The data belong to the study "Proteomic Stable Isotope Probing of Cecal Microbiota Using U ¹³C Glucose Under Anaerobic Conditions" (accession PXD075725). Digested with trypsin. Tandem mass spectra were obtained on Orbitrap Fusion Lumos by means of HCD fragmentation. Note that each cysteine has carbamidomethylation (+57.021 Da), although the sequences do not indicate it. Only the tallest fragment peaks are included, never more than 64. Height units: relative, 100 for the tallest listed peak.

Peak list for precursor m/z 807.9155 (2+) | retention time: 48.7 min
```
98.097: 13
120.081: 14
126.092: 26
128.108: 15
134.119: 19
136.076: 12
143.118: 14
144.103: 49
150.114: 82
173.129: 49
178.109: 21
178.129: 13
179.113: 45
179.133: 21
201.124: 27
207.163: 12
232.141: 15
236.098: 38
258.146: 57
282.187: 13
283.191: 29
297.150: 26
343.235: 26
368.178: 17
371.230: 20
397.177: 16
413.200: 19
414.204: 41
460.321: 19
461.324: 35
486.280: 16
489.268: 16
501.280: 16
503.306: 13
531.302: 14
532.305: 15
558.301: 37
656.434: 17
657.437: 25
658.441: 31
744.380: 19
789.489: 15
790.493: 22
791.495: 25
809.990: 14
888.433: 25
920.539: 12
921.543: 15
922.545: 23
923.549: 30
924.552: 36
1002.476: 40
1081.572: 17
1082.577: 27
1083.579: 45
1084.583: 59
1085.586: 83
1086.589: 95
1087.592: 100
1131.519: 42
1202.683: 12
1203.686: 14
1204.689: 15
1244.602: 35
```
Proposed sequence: TVGILENGSWGPTAGR, probability 0.99
Formula: C70H111N21O23 | Calculated monoisotopic mass: 1613.8162 Da | Precursor mass error: +0.2 ppm | Explained intensity: 22% | Backbone bonds with an ion: 10 of 15 | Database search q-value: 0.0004 | Residues whose order the peaks leave open: T1-V2, G8-S9, P12-A14, G15-R16
Identified fragments:
232.141  y2
501.280  y5
558.301  y6
744.380  y7
888.433  y9
1002.476  y10
1131.519  y11
1244.602  y12
201.124  b2
258.146  b3
371.230  b4
173.129  a2
343.235  a4